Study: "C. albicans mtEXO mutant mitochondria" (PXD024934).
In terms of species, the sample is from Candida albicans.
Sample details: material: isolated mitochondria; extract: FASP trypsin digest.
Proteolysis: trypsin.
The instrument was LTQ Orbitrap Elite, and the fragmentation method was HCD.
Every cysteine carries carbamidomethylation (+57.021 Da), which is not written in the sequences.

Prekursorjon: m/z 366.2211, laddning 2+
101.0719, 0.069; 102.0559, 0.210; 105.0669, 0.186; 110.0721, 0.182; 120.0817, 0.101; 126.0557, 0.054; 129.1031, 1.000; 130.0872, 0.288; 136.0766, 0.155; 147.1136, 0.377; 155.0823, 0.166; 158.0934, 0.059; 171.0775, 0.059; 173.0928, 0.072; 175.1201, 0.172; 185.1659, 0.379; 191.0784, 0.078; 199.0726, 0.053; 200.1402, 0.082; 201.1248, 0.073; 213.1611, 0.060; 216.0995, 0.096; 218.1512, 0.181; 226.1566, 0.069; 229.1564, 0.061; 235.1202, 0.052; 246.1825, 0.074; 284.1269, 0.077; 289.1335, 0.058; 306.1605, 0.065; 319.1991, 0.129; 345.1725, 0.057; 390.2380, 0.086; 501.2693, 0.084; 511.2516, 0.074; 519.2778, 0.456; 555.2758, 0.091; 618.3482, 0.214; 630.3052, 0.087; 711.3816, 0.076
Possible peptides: {"IVEATAK": "secure, 99%"}
Modifications: none | Precursor error: +7.0 ppm | Share of listed intensity explained: 61% | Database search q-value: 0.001 | Source protein: Pyrimidine-specific carbamoyl phosphate synthase-aspartate carbamoyl transferase (URA2, A0A1D8PTD1) | Stretches of unproven order: none
What each peak is:
101.0719, 0.069 [?]; 102.0559, 0.210 [imm(E)]; 105.0669, 0.186 [?]; 110.0721, 0.182 [?]; 120.0817, 0.101 [?]; 126.0557, 0.054 [?]; 129.1031, 1.000 [y1-H2O]; 130.0872, 0.288 [y1-NH3]; 136.0766, 0.155 [?]; 147.1136, 0.377 [y1]; 155.0823, 0.166 [?]; 158.0934, 0.059 [?]; 171.0775, 0.059 [?]; 173.0928, 0.072 [?]; 175.1201, 0.172 [?]; 185.1659, 0.379 [a2]; 191.0784, 0.078 [?]; 199.0726, 0.053 [?]; 200.1402, 0.082 [y2-H2O]; 201.1248, 0.073 [y2-NH3]; 213.1611, 0.060 [b2]; 216.0995, 0.096 [?]; 218.1512, 0.181 [y2]; 226.1566, 0.069 [?]; 229.1564, 0.061 [?]; 235.1202, 0.052 [?]; 246.1825, 0.074 [?]; 284.1269, 0.077 [?]; 289.1335, 0.058 [?]; 306.1605, 0.065 [?]; 319.1991, 0.129 [y3]; 345.1725, 0.057 [?]; 390.2380, 0.086 [y4]; 501.2693, 0.084 [y5-H2O]; 511.2516, 0.074 [?]; 519.2778, 0.456 [y5]; 555.2758, 0.091 [?]; 618.3482, 0.214 [y6]; 630.3052, 0.087 [?]; 711.3816, 0.076 [?]